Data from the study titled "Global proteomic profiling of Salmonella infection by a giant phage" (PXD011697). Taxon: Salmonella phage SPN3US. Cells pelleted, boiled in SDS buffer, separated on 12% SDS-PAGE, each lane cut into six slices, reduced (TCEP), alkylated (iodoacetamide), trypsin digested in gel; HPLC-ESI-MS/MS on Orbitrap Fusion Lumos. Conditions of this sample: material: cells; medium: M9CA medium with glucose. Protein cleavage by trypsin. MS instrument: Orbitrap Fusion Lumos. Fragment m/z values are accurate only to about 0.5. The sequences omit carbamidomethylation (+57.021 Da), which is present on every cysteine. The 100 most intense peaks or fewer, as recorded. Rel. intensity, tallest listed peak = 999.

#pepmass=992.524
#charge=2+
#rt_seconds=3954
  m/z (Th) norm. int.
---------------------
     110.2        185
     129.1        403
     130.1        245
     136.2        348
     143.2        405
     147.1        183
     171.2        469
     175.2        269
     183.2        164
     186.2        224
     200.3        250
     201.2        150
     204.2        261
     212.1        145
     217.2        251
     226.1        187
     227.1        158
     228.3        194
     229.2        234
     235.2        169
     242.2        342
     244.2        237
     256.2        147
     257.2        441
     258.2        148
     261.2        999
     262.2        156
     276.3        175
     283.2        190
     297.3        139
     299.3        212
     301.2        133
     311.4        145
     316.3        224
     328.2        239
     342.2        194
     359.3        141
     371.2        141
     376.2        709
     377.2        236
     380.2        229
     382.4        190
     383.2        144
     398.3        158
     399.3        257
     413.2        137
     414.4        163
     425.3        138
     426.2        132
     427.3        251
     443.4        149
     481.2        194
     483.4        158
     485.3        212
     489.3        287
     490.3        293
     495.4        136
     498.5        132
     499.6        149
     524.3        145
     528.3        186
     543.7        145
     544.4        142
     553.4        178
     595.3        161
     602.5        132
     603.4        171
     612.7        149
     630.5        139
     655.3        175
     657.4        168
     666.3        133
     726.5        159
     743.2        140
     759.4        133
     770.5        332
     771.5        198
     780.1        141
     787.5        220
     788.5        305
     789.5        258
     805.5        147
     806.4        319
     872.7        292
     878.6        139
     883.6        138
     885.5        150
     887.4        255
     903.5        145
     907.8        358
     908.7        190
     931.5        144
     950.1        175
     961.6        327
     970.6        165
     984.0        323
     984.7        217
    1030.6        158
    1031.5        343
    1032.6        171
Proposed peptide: AVAGQANLLDKDGQ(+0.98)IIDGGK, 0.70 / AVAGQAN(+0.98)LLDKDGQIIDGGK, 0.15 / another sequence or form, 0.15
Positional isomers that this scan does not fully resolve.
Observed mass: 1983.033 Da
Fragment matches for the leading candidate: 129.1 = y1-H2O; 143.2 = a2; 147.1 = y1; 171.2 = b2; 186.2 = y2-H2O; 204.2 = y2; 242.2 = b3; 244.2 = y3-NH3; 261.2 = y3; 299.3 = b4; 376.2 = y4; 377.2 = y4 isotope; 399.3 = a5; 427.3 = b5; 481.2 = b6-NH3; 489.3 = y5; 595.3 = b7-NH3; 602.5 = y6; 630.5 = y12^2; 770.5 = y8-H2O or y15-H2O^2; 788.5 = y8; 885.5 = y9-H2O; 903.5 = y9; 907.8 = y18^2; 984.0 = precursor-H2O^2; 1031.5 = y10; 1032.6 = y10 isotope